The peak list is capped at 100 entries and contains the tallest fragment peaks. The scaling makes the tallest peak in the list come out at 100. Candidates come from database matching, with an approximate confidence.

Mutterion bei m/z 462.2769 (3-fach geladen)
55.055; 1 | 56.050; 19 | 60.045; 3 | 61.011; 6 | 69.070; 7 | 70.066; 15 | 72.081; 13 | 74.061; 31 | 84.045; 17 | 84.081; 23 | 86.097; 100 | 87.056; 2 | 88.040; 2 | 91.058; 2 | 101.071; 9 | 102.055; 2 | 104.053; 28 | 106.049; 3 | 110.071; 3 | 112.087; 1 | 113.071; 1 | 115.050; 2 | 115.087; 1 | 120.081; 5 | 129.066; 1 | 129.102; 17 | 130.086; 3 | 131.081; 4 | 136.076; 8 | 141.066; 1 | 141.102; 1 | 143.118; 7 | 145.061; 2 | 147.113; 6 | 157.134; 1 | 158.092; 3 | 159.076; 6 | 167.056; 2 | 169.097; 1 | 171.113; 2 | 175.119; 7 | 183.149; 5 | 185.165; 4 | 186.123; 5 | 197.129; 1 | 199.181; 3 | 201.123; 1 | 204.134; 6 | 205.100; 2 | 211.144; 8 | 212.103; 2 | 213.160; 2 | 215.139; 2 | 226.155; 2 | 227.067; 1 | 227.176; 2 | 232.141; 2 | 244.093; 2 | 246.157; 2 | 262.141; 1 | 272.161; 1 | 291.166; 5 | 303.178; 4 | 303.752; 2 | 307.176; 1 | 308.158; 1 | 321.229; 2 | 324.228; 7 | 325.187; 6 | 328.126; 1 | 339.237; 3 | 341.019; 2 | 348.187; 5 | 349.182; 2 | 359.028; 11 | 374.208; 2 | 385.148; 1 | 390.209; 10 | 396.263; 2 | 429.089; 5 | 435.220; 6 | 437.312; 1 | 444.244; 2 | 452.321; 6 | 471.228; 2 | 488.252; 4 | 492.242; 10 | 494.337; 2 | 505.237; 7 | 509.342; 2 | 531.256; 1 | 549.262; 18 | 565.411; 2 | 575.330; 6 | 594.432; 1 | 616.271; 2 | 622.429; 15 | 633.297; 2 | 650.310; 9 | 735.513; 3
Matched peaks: 60.045 immonium S; 70.066 immonium P; 74.061 y1 2+; 84.081 immonium K-NH3; 86.097 immonium L/I; 87.056 int. GG-CO; 115.050 int. GG; 129.102 y1-H2O; 130.086 y1-NH3; 131.081 int. TG-CO; 141.066 int. TG-H2O; 143.118 int. IG-CO; 145.061 int. GS; 147.113 y1; 159.076 int. TG; 171.113 int. IG; 183.149 int. PL-CO; 186.123 y2-H2O; 197.129 int. IT-H2O; 199.181 int. LL-CO; 204.134 y2; 211.144 int. PL; 215.139 int. IT; 226.155 b2; 227.176 int. LL; 272.161 int. GIT; 291.166 y3; 321.229 b3-H2O; 324.228 int. PLL; 339.237 b3; 348.187 y4; 435.220 y5; 437.312 int. PLLI; 452.321 b4; 492.242 y6; 494.337 int. PLLIG; 531.256 y7-H2O; 549.262 y7; 565.411 b5; 594.432 a6; 622.429 b6; 650.310 y8; 735.513 b7
First choice: KPLLIGITGGSGSGK
Match confidence: 0.99
Mods: none
Elemental formula: C61H109N17O19
Share of listed intensity explained: 60%
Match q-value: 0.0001
Protein: Uridine kinase (udk, A0ABM9MZ21)
Position in protein: 4-18
Organism: Fructobacillus tropaeoli
Probably mixed in: NPIYMMQDSGAR (3+), giving 175.119 y1; 212.103 b2; 246.157 y2; 303.178 y3; 325.187 b3; 390.209 y4; 488.252 b4; 505.237 y5; 633.297 y6

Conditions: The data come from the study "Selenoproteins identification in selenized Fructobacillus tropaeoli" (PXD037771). The material is from Fructobacillus tropaeoli. The study examines how the lactic acid bacterium Fructobacillus tropaeoli CRL 2034 makes selenoproteins. Cells were grown with 0 or 5 ppm selenium, and their cell-free extracts were separated by size-exclusion chromatography with selenium detection by ICP-MS. The main selenium peak was then digested and analysed by shotgun proteomics. Experimental condition: strain: CRL 2034; material: cell-free extract; medium: MRSf; time: 24 h growth; extract: size-exclusion chromatography selenium peak fraction, trypsin digest. Proteins were digested with trypsin. The instrument in this experiment was Q Exactive HF; ions were fragmented by HCD.